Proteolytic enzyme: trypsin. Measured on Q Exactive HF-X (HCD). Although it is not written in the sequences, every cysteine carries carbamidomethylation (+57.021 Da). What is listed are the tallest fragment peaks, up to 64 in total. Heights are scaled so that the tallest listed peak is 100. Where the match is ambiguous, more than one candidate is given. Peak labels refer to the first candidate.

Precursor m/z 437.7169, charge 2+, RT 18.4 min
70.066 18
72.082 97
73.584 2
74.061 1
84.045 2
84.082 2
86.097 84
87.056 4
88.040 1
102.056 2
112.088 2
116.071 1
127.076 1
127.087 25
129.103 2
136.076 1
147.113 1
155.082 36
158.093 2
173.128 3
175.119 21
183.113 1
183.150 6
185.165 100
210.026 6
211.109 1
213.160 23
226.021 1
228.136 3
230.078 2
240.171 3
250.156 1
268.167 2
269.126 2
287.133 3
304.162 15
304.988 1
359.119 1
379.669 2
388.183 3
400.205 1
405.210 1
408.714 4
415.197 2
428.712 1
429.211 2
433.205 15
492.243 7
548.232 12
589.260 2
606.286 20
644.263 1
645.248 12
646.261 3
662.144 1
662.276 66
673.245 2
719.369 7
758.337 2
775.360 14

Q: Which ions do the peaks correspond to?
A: 72.082 imm V; 84.045 imm E-18; 86.097 imm L/I; 87.056 imm N; 88.040 imm D; 102.056 imm E; 112.088 imm R-17; 158.093 y1-17; 175.119 y1; 185.165 a2; 213.160 b2; 228.136 int LN; 230.078 int ND; 287.133 y2-17; 304.162 y2; 359.119 int NDE; 379.669 y6-17^2; 388.183 y6^2; 415.197 y3-18; 428.712 precursor-18^2; 433.205 y3; 548.232 y4; 644.263 y5-18; 645.248 y5-17; 662.276 y5; 758.337 y6-17; 775.360 y6

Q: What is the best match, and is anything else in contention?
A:
1. VLNDEER: high

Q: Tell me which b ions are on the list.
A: b2.

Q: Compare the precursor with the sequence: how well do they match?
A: Theoretical m/z = 437.7169, thus error = 0.0 ppm.